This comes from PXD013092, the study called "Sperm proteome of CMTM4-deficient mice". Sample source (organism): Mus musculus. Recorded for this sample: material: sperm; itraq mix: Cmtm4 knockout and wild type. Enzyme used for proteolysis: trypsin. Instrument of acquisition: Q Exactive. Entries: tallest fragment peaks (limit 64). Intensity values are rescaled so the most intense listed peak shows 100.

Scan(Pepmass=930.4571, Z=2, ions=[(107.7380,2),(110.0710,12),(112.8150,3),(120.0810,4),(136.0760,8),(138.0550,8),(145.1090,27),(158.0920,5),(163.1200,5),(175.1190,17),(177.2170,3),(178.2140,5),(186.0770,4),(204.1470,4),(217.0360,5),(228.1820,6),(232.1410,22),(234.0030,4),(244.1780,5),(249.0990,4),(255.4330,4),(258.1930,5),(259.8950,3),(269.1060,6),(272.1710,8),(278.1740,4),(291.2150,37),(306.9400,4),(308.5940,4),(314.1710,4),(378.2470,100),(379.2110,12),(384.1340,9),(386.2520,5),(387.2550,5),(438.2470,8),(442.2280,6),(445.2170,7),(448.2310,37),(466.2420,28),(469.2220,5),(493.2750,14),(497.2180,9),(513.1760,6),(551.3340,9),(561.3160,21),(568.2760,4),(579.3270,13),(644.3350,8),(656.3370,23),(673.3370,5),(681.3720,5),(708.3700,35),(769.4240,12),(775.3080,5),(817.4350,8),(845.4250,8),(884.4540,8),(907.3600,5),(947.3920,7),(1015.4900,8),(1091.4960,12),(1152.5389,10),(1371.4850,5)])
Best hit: (+144.10)-SFSLEHMDIYDSK(+144.10)
Match probability: 0.99
Error: -1.0 ppm | Matched intensity: 74% | Bonds covered: 12 of 12 | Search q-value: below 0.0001 | From protein: Ectonucleotide pyrophosphatase/phosphodiesterase family member 5 (Enpp5, Q9EQG7) | Taxon: Mus musculus | Neutral mass: 1858.900 Da | Stretches of unproven order: none
Marked peaks: 291.2150 = y1; 378.2470 = y2; 493.2750 = y3; 656.3370 = y4; 769.4240 = y5; 884.4540 = y6; 1015.4900 = y7; 1152.5389 = y8; 232.1410 = b1; 379.2110 = b2; 466.2420 = b3; 579.3270 = b4; 708.3700 = b5; 845.4250 = b6; 1091.4960 = b8; 448.2310 = b3-H2O; 561.3160 = b4-H2O; 204.1470 = a1; 438.2470 = a3; 551.3340 = a4; 817.4350 = a6; 269.1060 = int HM; 384.1340 = int HMD; 497.2180 = int HMDI; 513.1760 = int EHMD; 110.0710 = imm H; 120.0810 = imm F; 136.0760 = imm Y; 145.1090 = intact tag